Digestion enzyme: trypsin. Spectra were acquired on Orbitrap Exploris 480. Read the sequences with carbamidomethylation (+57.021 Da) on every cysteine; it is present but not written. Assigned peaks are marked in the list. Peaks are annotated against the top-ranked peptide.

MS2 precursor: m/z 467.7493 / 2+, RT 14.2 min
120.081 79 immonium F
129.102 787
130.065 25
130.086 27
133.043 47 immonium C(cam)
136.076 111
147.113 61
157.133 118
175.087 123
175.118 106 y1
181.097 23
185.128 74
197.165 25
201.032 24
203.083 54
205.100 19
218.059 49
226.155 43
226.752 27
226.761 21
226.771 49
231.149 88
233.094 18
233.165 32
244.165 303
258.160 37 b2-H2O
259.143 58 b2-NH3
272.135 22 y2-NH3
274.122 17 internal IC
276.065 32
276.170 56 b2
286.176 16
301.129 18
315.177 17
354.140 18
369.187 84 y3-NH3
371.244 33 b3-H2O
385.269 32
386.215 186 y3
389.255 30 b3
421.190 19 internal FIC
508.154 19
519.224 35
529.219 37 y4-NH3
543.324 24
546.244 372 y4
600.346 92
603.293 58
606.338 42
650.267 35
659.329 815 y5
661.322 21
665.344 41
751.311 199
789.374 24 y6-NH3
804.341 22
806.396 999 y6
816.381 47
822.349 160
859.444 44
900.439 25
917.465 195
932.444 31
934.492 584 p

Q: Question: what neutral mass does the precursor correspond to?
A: Subtract 1.00728 from the m/z and multiply the result by 2: 933.484 Da.

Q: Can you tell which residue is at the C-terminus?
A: R (arginine).

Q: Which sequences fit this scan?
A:
  KFICPNR - 99%

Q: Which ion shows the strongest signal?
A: That's y6 at m/z 806.396, in other words the last 6 residues (FICPNR), charge 1+.